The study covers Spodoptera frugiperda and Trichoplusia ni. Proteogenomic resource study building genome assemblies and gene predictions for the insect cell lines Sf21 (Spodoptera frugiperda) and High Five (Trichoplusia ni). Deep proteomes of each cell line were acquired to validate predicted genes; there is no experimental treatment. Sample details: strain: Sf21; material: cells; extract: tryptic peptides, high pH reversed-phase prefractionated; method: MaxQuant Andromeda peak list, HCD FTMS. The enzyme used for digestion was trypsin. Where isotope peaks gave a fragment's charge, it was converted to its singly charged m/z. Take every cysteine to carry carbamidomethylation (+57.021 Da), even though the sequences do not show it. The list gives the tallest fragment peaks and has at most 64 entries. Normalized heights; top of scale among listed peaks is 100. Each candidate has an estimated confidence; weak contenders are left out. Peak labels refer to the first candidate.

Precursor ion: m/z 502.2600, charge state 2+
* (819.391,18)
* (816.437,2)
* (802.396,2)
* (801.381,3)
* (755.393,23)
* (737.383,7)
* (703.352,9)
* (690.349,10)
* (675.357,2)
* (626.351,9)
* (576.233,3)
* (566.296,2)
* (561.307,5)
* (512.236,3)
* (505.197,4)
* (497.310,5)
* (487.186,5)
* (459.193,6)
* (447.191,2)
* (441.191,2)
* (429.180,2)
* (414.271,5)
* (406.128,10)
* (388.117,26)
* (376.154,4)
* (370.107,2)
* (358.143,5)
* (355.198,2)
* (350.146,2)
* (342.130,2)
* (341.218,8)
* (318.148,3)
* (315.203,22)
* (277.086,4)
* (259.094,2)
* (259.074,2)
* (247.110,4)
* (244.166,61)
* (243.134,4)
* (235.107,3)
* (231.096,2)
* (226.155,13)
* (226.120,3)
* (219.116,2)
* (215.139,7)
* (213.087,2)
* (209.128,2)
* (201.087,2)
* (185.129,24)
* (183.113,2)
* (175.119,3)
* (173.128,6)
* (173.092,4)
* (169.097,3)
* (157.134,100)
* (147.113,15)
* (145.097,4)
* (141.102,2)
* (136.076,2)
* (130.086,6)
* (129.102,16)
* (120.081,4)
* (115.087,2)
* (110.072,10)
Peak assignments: 157.134 a(2), 244.166 y(2), 388.117 EEM[Oxidation]-H2O internal, 185.129 b(2), 755.393 y(7)-CH4SO, 315.203 y(3), 819.391 y(7), 129.102 y(1)-H2O, 147.113 y(1), 226.155 y(2)-H2O, 406.128 EEM[Oxidation] internal, 690.349 y(6), 626.351 y(6)-CH4SO, 215.139 LE-CO internal, 130.086 y(1)-NH3, 358.143 EM[Oxidation]V-H2O internal, 414.271 y(4), 561.307 y(5), 497.310 y(5)-CH4SO, 277.086 EM[Oxidation] internal, 247.110 M[Oxidation]V internal, 505.197 EEM[Oxidation]V internal, 376.154 EM[Oxidation]V internal, 243.134 LE internal, 318.148 M[Oxidation]VA internal, 169.097 AP internal, 801.381 y(7)-H2O, 259.074 EM[Oxidation]-H2O internal, 259.094 EE internal, 447.191 EM[Oxidation]VA internal, 219.116 M[Oxidation]V-CO internal, 141.102 AP-CO internal, 231.096 EE-CO internal
Peptide: ALEEM[Oxidation]VAPK (confidence 0.99)
Mods: oxidation on M5; Elemental formula: C43H74N10O15S